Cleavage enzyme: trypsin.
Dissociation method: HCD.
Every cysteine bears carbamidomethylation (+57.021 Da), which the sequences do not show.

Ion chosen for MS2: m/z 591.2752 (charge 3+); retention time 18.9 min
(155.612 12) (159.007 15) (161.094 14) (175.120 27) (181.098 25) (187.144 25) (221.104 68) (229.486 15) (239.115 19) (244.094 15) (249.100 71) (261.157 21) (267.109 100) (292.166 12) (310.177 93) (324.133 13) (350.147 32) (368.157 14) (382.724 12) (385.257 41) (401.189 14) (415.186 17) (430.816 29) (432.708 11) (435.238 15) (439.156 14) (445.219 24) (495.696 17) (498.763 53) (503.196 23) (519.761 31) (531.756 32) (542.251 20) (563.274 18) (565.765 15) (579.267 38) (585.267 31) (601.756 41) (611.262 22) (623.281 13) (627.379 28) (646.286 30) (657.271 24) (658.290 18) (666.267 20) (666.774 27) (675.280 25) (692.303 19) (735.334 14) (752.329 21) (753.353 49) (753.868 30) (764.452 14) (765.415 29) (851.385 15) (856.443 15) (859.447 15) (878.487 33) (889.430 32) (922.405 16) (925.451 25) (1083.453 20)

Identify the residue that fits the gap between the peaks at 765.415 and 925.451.
Here the gap is 160.036, a match for cysteine (C) with carbamidomethylation with its residue mass of 160.031.

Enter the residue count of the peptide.
Number of residues: 14.

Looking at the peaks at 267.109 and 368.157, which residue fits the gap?
The gap is 101.048, which matches threonine (T), residue mass 101.048.

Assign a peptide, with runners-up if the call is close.
EHTINDHCVNEIYK (prob. 99%)

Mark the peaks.
m/z 239.115: a2
m/z 244.094: internal NE
m/z 249.100: b2-18
m/z 267.109: b2
m/z 292.166: y2-18
m/z 310.177: y2
m/z 350.147: b3-18
m/z 368.157: b3
m/z 415.186: b7-18^2
m/z 495.696: b8-17^2
m/z 503.196: internal CVNE
m/z 531.756: y8^2
m/z 585.267: p-18^3
m/z 601.756: b10-18^2
m/z 646.286: y10^2
m/z 666.267: b11-18^2
m/z 666.774: b11-17^2
m/z 675.280: b11^2
m/z 692.303: b6-18
m/z 753.353: y12^2
m/z 765.415: y6
m/z 925.451: y7

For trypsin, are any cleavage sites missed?
It has none.

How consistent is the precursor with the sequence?
By calculation the m/z is 591.2738, which means an error of +2.4 ppm.

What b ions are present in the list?
b2, b3 and b11.